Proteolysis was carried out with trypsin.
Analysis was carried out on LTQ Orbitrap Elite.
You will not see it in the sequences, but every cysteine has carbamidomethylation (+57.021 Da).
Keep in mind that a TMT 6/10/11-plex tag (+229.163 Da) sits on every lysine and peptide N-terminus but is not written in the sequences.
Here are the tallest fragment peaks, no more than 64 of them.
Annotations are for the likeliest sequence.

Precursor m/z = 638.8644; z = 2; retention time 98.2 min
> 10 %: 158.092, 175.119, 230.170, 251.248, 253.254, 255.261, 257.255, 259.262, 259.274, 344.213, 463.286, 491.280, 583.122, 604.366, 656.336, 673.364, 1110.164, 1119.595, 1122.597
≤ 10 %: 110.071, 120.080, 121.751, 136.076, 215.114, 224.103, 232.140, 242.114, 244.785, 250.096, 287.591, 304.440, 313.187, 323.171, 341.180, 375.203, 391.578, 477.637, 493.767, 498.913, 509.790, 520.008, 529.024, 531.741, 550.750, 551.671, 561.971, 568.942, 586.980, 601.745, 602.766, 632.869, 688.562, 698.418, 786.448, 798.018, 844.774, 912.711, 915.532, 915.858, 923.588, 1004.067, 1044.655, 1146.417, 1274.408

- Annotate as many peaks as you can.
  175.119 = y1 +R | 232.140 = y2 +G | 673.364 = y7 | 786.448 = y8 +I | 344.213 = b1 +N | 491.280 = b2 +F | 604.366 = b3 +I | 158.092 = y1-NH3 | 215.114 = y2-NH3 | 656.336 = y7-NH3 | 463.286 = a2 | 224.103 = int PGS-H2O | 242.114 = int PGS | 341.180 = int PGSV | 120.080 = imm. F | 230.170 = intact tag

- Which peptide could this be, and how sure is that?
  NFIPGSVTGR, probability 0.98

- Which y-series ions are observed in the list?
  y1, y2, y7 and y8.

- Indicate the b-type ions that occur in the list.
  b1, b2 and b3.

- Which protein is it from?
  Integrin beta (MGAL_10B081460, A0A8B6DS00), residues 349 to 358.

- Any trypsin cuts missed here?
  Missed sites: 0.